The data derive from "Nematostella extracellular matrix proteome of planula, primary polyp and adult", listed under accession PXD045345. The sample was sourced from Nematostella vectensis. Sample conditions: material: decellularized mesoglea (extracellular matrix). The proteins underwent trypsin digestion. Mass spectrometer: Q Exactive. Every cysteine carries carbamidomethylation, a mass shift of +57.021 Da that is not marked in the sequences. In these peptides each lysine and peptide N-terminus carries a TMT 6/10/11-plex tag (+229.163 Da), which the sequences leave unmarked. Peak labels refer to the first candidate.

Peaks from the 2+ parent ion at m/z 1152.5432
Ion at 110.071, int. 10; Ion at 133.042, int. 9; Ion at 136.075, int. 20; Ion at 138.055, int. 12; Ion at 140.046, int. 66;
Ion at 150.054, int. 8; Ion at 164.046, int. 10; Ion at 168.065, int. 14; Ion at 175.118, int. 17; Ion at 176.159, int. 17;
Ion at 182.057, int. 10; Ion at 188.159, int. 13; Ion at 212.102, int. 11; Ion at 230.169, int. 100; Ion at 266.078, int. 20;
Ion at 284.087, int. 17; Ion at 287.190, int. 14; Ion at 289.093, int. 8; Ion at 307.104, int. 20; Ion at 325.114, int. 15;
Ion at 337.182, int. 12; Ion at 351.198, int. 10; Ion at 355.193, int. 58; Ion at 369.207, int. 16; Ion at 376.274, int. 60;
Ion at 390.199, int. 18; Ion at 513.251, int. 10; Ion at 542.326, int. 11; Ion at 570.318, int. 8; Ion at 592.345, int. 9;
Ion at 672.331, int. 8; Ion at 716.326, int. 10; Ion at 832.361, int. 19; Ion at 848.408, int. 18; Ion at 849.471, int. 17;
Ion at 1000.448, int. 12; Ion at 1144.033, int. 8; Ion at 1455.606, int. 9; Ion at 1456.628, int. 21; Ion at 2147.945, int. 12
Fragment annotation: imm. Y 136.08, tag ion 230.17, b(1) 287.19, y(1) 376.27, a(3) 542.33, b(3) 570.32, y(3) 592.35, b(5) 848.41, y(5) 849.47, y(14)-H2O++ 1000.45, precursor-NH3++ 1144.03, b(10) 1455.61
Call: GPWYDEAEYDWATDK - 90%
PTMs: only the fixed ones
Elemental formula: C101[13C]8H148N20[15N]2O33
Error: -3.0 ppm
Bond coverage: 6 of 14
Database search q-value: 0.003
Species: Nematostella vectensis
Observed mass: 2303.072 Da